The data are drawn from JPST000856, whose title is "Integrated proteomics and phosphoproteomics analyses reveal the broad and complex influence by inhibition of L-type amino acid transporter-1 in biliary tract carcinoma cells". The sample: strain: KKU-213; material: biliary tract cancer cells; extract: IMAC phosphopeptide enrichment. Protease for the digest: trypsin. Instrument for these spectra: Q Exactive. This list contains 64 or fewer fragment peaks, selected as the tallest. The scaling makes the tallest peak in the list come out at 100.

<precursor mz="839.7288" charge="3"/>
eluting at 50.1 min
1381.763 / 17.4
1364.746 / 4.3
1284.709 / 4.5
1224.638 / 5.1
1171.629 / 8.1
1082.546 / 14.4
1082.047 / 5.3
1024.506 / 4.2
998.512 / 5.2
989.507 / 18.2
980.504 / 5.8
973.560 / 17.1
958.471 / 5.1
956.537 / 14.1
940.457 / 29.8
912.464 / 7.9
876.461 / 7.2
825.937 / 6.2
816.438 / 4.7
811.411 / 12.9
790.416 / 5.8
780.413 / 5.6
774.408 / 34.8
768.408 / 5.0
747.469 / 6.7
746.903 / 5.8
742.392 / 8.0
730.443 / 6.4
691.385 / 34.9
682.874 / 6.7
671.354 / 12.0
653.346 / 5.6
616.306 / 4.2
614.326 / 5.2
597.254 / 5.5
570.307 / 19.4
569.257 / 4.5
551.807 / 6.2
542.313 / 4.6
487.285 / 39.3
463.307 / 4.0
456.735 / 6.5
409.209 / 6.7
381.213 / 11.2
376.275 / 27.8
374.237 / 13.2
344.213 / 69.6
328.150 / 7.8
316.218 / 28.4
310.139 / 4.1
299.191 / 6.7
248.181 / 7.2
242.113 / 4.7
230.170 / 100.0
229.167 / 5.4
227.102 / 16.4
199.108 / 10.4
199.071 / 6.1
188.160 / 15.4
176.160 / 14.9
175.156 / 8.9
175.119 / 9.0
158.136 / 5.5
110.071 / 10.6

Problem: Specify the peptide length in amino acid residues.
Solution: 17 residues in total.

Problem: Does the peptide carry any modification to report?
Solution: Yes. Present: a TMT 6/10/11-plex tag on the N-terminus, phosphorylation on S6, phosphorylation on S10 and a TMT 6/10/11-plex tag on K17.

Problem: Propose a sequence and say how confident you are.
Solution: [TMT6plex]-NPETAS[Phospho]EPLS[Phospho]EPESQRK[TMT6plex]
How sure: almost certain

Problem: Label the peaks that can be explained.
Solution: 376.275 is y(1); 747.469 is y(4); 374.237 is y(4)^2; 973.560 is y(6); 487.285 is y(6)^2; 551.807 is y(7)^2; 344.213 is b(1); 570.307 is b(3); 671.354 is b(4); 742.392 is b(5); 730.443 is y(4)-NH3; 956.537 is y(6)-NH3; 1171.629 is y(8)-H3PO4; 1284.709 is y(9)-H3PO4; 1381.763 is y(10)-H3PO4; 691.385 is y(10)-H3PO4^2; 653.346 is b(4)-H2O; 811.411 is b(6)-H3PO4; 940.457 is b(7)-H3PO4; 316.218 is a(1); 542.313 is a(3); 199.108 is internal PE-CO; 227.102 is internal PE; 310.139 is internal PET-H2O; 328.150 is internal PET; 230.170 is whole tag

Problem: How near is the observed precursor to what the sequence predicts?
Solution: The error is +1.7 ppm, given a calculated m/z of 839.7274.

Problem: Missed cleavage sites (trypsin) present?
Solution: 1, namely after R16.

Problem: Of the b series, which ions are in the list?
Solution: b1, b3, b4 and b5.